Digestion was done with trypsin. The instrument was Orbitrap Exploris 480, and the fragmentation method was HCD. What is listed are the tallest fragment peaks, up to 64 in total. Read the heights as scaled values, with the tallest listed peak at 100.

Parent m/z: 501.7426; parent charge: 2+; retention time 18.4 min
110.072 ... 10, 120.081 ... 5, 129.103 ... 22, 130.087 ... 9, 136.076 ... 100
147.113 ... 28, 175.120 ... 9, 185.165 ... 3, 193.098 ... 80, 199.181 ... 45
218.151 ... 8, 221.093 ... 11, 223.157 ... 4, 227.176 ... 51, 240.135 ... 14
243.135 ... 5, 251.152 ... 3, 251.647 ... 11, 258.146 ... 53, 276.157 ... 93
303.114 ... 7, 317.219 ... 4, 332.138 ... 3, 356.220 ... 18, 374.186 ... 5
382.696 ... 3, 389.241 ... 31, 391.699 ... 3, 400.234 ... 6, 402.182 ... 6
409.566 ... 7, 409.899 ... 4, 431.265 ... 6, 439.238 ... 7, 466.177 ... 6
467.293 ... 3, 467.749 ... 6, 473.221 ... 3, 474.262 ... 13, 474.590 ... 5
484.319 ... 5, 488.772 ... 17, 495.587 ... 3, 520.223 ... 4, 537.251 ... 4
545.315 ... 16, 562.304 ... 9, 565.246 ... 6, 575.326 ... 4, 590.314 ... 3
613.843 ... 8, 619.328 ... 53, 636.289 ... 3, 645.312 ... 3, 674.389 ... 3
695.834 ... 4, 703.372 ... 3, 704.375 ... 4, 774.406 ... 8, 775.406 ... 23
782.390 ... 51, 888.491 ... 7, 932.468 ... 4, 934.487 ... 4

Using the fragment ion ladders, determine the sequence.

Precursor: m/z 501.7426; charge: 2+; neutral mass: 1001.471 Da.

The y ladder begins at 19.018 (water plus a proton) and is read from the C-terminus:
y1 147.113: +128.095 = K
y2 218.151: +71.038 = A
y3 317.219: +99.068 = V
y4 431.265: +114.046 = N
y5 562.304: +131.039 = M
y6 619.328: +57.024 = G
y7 782.390: +163.062 = Y
Step from the final y ion to the whole peptide (MH+): 220.09 = a mass that would fit G + Y

That gives [220.09]YGMNVAK; these steps do not settle the rest.

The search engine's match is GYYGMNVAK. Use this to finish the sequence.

GY accounts for the 220.09 gap (calc. 220.085).
Its calculated mass is 1001.464 Da, and the precursor gives 1001.471.

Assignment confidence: secure, 99%
Peak annotations: y1-18 (129.103), y1-17 (130.087), imm Y (136.076), y1 (147.113), a2 (193.098), y2 (218.151), b2 (221.093), int(GMN) (303.114), y3 (317.219), y7^2 (391.699), int(GMNV) (402.182), y4 (431.265), int(YGMN) (466.177), y5 (562.304), y6 (619.328), y7 (782.390)